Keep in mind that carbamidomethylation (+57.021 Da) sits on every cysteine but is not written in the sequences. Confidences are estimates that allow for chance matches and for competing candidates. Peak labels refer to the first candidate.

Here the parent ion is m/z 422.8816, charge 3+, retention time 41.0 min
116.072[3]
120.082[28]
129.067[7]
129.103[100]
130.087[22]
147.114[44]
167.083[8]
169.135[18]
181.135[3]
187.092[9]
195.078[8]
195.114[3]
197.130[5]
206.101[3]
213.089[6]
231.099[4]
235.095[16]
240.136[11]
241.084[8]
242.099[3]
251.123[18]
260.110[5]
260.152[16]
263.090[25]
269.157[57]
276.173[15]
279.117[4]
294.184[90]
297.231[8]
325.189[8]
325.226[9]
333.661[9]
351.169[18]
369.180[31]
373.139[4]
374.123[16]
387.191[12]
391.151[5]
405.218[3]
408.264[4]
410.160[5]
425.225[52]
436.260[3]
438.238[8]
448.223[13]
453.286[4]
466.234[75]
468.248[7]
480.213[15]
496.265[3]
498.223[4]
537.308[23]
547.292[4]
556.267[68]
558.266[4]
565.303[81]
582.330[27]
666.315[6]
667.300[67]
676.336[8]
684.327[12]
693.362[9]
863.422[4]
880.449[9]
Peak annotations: y1 +K (147.114); y2 +F (294.184); y3 +M (425.225); y4 +M (556.267); y5 +Q (684.327); y7 +PV (880.449); b3 +EEK (387.191); y1-H2O (129.103); y1-NH3 (130.087); y2-H2O (276.173); y5-NH3 (667.300); y7-NH3 (863.422); y8-NH3 2+ (496.265); b2-H2O (241.084); b3-H2O (369.180); b4-H2O (466.234); b5-H2O (565.303); b6-H2O (693.362); a2 (231.099); PV-CO internal (169.135); PV internal (197.130); MM-CO internal (235.095); MF-CO internal (251.123); QM internal (260.110); MM internal (263.090); MF internal (279.117); PVQ internal (325.189); KPV internal (325.226); QMM internal (391.151); MMF internal (410.160); KPVQ internal (453.286); F immonium (120.082)
Likeliest peptide: EEKPVQMMFK - very strong
Calculated mass: 1265.6148 Da | Explained intensity: 73% | Source protein: Serpin B6 (SERPINB6, P35237) | Residues: 193-202 | Species: Homo sapiens

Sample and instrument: The analysed material came from Homo sapiens. The fragmentation method was HCD.